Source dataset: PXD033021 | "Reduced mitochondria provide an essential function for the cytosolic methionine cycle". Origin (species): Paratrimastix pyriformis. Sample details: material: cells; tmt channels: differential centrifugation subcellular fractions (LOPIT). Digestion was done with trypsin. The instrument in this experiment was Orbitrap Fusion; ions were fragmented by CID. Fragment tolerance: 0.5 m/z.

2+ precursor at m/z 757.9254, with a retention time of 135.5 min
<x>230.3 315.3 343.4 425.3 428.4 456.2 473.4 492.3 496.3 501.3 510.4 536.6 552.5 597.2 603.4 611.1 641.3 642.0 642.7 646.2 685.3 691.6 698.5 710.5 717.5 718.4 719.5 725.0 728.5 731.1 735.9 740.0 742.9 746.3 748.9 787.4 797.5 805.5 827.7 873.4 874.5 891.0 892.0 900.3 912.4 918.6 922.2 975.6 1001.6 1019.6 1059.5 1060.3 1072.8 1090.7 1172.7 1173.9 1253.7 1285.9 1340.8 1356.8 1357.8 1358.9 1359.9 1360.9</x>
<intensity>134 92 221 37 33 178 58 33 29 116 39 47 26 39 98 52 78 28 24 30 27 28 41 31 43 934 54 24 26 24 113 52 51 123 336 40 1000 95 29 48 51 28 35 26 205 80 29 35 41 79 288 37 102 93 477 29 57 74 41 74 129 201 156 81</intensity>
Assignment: (+229.16)-LLFDSLTAYSR [confident]
Modified residues: a TMT 6/10/11-plex tag on the N-terminus; Formula: C67[13C]4H112N15[15N]O20; Theoretical neutral mass: 1513.8343 Da; Precursor mass error: +1.3 ppm; Intensity explained: 67%; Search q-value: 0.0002; Taxon: Paratrimastix pyriformis; Precursor neutral mass: 1513.836 Da; Order not shown by the fragments: none
Peak assignments: [(797.5, "y7"), (718.4, "b4"), (1172.7, "y10"), (748.9, "p-H2O^2+"), (1059.5, "y9"), (343.4, "b1"), (912.4, "y8"), (456.2, "b2"), (1072.8, "b8-H2O"), (603.4, "b3"), (805.5, "b5"), (1090.7, "b8"), (315.3, "a1"), (918.6, "b6"), (1019.6, "b7"), (1253.7, "b9"), (719.5, "b4 13C"), (1340.8, "b10"), (1001.6, "b7-H2O"), (787.4, "b5-H2O"), (425.3, "y3"), (428.4, "a2"), (710.5, "y6"), (496.3, "y4")]